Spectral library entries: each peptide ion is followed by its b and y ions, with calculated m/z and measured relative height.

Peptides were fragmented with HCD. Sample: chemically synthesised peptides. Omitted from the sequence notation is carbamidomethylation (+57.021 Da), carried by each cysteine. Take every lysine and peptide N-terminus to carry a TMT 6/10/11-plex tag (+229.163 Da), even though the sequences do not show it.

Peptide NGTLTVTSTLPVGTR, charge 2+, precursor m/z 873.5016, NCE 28
529.309/1000 [y5] 344.213/910 [b1] 931.521/910 [y9]
502.282/870 [b3] 615.366/810 [b4] 815.482/710 [b6]
716.414/700 [b5] 1131.637/700 [y11] 1217.694/620 [b10]
175.119/550 [y1] 1030.589/460 [y10] 401.235/430 [b2]
1402.790/420 [y14] 830.473/390 [y8] 1244.721/390 [y12]
916.530/340 [b7] 1104.610/280 [b9] 642.393/230 [y6]
333.188/210 [y3] 743.441/210 [y7] 1003.562/150 [b8]
1413.815/120 [b12] 276.167/90 [y2] 1571.884/70 [b14]
372.224/40 [y7 2+]

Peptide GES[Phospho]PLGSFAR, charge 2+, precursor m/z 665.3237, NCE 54
175.119/1000 [y1] 287.192/550 [b1] 416.234/450 [b2]
246.156/120 [y2] 393.224/60 [y3] 537.278/50 [y5]
747.415/50 [y7] 480.257/40 [y4]

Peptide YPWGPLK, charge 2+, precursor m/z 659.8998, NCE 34
393.234/1000 [b1] 926.566/570 [y6] 643.434/390 [y4]
586.413/200 [y3] 376.276/180 [y1] 463.787/140 [y6 2+]
829.513/70 [y5] 676.366/60 [b3] 733.387/60 [b4]
490.286/40 [b2] 415.260/20 [y5 2+] 943.524/20 [b6]

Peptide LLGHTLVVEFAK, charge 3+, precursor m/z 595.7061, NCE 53
513.360/1000 [b3] 325.713/440 [b4 2+] 343.254/420 [b1]
456.338/290 [b2] 376.237/190 [b5 2+] 376.276/140 [y1]
447.313/130 [y2] 650.419/60 [b4] 594.381/50 [y3]
723.424/20 [y4] 432.779/10 [b6 2+] 751.466/10 [b5]
822.492/10 [y5]

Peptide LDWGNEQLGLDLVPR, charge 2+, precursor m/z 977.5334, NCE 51
458.281/1000 [b2] 175.119/550 [y1] 272.172/490 [y2]
484.324/330 [y4] 343.254/310 [b1] 815.425/220 [b5]
701.382/200 [b4] 644.361/140 [b3] 944.468/110 [b6]
371.240/80 [y3] 1072.526/60 [b7] 599.351/20 [y5]
769.457/20 [y7]

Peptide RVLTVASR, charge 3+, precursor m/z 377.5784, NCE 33
333.188/1000 [y3] 533.304/720 [y5] 432.257/710 [y4]
175.119/610 [y1] 435.292/580 [b6 2+] 193.639/490 [b1 2+]
399.774/340 [b5 2+] 478.808/330 [b7 2+] 350.239/230 [b4 2+]
262.151/180 [y2] 386.271/180 [b1] 646.388/140 [y6]
745.457/110 [y7] 243.174/80 [b2 2+] 299.716/80 [b3 2+]
798.540/80 [b5] 699.471/60 [b4] 267.156/40 [y5 2+]
216.632/30 [y4 2+]

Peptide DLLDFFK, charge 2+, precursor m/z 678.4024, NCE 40
686.392/1000 [b4] 345.197/880 [b1] 458.281/550 [b2]
376.276/530 [y1] 670.413/530 [y3] 523.344/340 [y2]
785.440/310 [y4] 571.365/290 [b3] 833.461/270 [b5]
980.529/170 [b6] 1011.608/140 [y6]

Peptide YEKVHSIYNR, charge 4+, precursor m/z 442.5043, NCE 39
175.119/1000 [y1] 440.271/990 [b3 2+] 489.805/970 [b4 2+]
452.225/530 [y3] 652.341/450 [y5] 522.276/230 [b2]
565.309/220 [y4] 558.334/150 [b5 2+] 393.234/120 [b1]
289.162/80 [y2] 372.559/80 [b5 3+] 401.569/80 [b6 3+]
789.400/60 [y6] 531.633/50 [b9 3+] 601.850/50 [b6 2+]
395.204/30 [y6 2+]